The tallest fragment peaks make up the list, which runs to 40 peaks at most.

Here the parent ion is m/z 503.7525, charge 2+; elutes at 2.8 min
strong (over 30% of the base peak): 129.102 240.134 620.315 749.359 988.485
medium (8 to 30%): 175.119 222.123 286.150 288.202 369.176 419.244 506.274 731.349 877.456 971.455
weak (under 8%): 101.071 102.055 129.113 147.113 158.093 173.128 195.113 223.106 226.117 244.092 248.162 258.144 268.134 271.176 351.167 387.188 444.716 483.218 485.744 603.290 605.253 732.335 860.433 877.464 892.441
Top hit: EKENSMLR, near certain
Calculated mass: 1005.4913 Da
Precursor error: -0.9 ppm
Explained intensity: 66%
Bonds covered: 7 of 7
Observed mass: 1005.490 Da
Fragment matches:
175.119: y1
288.202: y2
419.244: y3
506.274: y4
620.315: y5
749.359: y6
877.456: y7
258.144: b2
387.188: b3
158.093: y1-17
271.176: y2-17
603.290: y5-17
731.349: y6-18
732.335: y6-17
860.433: y7-17
240.134: b2-18
369.176: b3-18
483.218: b4-18
102.055: a1
244.092: EN internal
129.113: R immonium

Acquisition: Proteolysis: trypsin. Data were collected on Orbitrap Fusion Lumos.